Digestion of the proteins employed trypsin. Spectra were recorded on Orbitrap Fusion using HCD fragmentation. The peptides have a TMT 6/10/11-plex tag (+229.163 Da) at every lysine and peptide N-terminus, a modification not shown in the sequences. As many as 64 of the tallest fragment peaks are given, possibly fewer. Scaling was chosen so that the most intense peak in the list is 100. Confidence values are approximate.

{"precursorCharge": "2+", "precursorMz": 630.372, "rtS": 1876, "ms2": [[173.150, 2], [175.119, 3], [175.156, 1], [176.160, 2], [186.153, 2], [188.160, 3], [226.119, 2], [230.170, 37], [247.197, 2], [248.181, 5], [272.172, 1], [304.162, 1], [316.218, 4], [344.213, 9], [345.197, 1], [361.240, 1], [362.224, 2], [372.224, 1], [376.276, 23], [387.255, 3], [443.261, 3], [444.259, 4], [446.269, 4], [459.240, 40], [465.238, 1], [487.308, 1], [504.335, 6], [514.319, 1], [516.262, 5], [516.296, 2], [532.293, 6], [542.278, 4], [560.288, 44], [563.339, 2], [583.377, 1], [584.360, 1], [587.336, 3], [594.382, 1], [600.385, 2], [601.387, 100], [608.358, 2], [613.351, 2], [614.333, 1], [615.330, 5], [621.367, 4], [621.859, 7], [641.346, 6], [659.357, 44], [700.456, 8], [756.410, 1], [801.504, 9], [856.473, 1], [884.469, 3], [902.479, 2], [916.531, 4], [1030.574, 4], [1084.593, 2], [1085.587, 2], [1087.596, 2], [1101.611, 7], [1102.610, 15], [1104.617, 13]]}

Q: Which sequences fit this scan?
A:
#1 NDTVPQK, 0.99

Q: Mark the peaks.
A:
- 226.119: internal PQ
- 230.170: intact tag
- 316.218: a1
- 344.213: b1
- 376.276: y1
- 459.240: b2
- 487.308: y2-NH3
- 504.335: y2
- 532.293: a3
- 542.278: b3-H2O
- 560.288: b3
- 583.377: y3-H2O
- 584.360: y3-NH3
- 601.387: y3
- 621.367: parent-H2O++
- 621.859: parent-NH3++
- 641.346: b4-H2O
- 659.357: b4
- 700.456: y4
- 756.410: b5
- 801.504: y5
- 856.473: a6
- 884.469: b6
- 916.531: y6

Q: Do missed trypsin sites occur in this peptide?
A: Missed cleavages: none.

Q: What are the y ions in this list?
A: y1, y2, y3, y4, y5 and y6.